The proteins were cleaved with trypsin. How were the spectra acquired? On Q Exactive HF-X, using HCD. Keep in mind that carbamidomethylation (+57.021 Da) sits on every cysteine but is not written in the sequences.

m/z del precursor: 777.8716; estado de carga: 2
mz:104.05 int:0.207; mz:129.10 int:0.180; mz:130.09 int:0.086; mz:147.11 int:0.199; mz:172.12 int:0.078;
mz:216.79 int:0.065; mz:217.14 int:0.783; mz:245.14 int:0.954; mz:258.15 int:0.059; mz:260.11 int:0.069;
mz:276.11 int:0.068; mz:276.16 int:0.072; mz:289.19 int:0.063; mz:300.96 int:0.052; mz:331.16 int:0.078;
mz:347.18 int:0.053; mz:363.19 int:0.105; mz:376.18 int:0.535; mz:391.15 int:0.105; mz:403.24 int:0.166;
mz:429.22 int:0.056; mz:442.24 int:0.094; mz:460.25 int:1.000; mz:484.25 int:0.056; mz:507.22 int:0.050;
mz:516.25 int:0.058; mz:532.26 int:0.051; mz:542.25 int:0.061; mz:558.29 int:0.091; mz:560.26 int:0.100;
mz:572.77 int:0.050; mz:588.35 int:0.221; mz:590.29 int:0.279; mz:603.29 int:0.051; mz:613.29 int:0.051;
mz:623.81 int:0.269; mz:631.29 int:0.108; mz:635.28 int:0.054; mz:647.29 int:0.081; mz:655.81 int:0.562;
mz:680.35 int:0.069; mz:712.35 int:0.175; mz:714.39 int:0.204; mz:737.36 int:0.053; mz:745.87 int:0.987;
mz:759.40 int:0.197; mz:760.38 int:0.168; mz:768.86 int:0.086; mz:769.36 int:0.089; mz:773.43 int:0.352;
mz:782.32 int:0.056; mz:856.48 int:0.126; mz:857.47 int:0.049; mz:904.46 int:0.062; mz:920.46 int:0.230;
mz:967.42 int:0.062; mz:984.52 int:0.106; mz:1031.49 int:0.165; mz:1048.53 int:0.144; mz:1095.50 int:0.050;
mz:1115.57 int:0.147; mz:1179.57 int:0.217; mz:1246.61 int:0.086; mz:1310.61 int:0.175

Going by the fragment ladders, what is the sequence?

The neutral mass is 1553.729 Da for the 2+ precursor at m/z 777.8716.

With water plus a proton (19.018) as the starting point, the y ladder from the C-terminus reads:
y1 147.11: +128.09 = K
y2 276.16: +129.05 = E
y3 363.19: +87.03 = S
y4 460.25: +97.06 = P
y5 588.35: +128.10 = K
y7 773.43: +185.08 = a gap consistent with A + N, or G + Q
y8 920.46: +147.03 = M(+15.99)
y9 1048.53: +128.07 = Q
y10 1179.57: +131.04 = M
y11 1310.61: +131.04 = M
From the final y ion to the full peptide (MH+): 244.13 = a gap consistent with F + P, or L/I + M

From the N-terminus, the b series, with one proton (1.007) as its origin:
b2 245.14: +244.13 = a gap consistent with F + P, or L/I + M
b3 376.18: +131.04 = M
b4 507.22: +131.04 = M
b5 635.28: +128.06 = Q
b6 782.32: +147.04 = M(+15.99)
b(n) 1095.50: +313.18 = a stretch that the mass alone does not identify

Combined: (244.13 Da)MMQM(ox)(185.08 Da)KPSEK. These steps give only the mass of each gap.

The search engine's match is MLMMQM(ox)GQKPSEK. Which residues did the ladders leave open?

Gap 244.13 -> ML (244.125)
Gap 185.08 -> GQ (185.080)
The whole peptide comes to 1553.707 Da, against 1553.729 measured.

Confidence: 99%
Identified fragments: 104.05 = M immonium, 129.10 = y_1-H2O, 130.09 = y_1-NH3, 147.11 = y_1, 217.14 = a_2, 245.14 = b_2, 258.15 = y_2-H2O, 260.11 = int MQ, 276.11 = int QM(ox), 276.16 = y_2, 363.19 = y_3, 376.18 = b_3, 391.15 = int MMQ, 442.24 = y_4-H2O, 460.25 = y_4, 507.22 = b_4, 516.25 = y_9-NH3++, 558.29 = y_10-CH4SO++, 588.35 = y_5, 590.29 = y_10++, 623.81 = y_11-CH4SO++, 631.29 = b_11-H2O++, 635.28 = b_5, 647.29 = y_11-NH3++, 655.81 = y_11++, 680.35 = y_12-CH4SO++, 712.35 = y_12++, 745.87 = parent-CH4SO++, 768.86 = parent-H2O++, 769.36 = parent-NH3++, 773.43 = y_7, 782.32 = b_6, 920.46 = y_8, 984.52 = y_9-CH4SO, 1031.49 = y_9-NH3, 1048.53 = y_9, 1095.50 = b_9, 1115.57 = y_10-CH4SO, 1179.57 = y_10, 1246.61 = y_11-CH4SO, 1310.61 = y_11